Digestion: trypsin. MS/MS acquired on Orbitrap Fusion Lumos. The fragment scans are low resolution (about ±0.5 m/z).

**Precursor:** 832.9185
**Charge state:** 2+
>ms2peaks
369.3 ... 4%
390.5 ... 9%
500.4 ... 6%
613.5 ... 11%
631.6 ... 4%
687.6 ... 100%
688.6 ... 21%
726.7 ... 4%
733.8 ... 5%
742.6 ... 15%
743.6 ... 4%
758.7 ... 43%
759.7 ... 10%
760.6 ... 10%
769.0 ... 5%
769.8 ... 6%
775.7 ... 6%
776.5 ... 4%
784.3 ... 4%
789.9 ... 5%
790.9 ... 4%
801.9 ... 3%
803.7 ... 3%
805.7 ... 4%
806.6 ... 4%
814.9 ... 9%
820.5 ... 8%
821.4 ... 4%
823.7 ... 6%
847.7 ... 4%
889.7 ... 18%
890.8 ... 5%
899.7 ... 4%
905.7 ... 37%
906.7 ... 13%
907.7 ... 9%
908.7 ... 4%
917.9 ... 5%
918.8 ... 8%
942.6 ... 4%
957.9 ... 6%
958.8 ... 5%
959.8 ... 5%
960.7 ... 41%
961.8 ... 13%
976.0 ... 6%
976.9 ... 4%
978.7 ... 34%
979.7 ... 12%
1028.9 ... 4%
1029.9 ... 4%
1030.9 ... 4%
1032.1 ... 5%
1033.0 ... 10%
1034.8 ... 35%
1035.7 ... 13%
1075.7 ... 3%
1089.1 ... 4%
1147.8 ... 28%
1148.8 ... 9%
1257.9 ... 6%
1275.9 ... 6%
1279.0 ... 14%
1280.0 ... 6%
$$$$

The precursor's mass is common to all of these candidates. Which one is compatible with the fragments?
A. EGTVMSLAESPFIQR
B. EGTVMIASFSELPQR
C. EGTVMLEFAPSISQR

C: EGTVMLEFAPSISQR.

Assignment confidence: 99%
Fragment matches:
- 390.5: y3 +SQR
- 687.6: y6 +PSI
- 758.7: y7 +A
- 905.7: y8 +F
- 1034.8: y9 +E
- 1147.8: y10 +L
- 1279.0: y11 +M
- 631.6: b6
- 760.6: b7 +E
- 907.7: b8 +F
- 978.7: b9 +A
- 1075.7: b10 +P
- 1275.9: b12 +SI
- 369.3: b4-H2O
- 500.4: b5-H2O
- 613.5: b6-H2O
- 742.6: b7-H2O
- 889.7: b8-H2O
- 960.7: b9-H2O
- 1257.9: b12-H2O
- 688.6: y6 13C
- 743.6: b7-H2O 13C
- 759.7: y7 13C
- 890.8: b8-H2O 13C
- 906.7: y8 13C
- 908.7: b8 13C
- 961.8: b9-H2O 13C
- 979.7: b9 13C
- 1035.7: y9 13C
- 1148.8: y10 13C
- 1280.0: y11 13C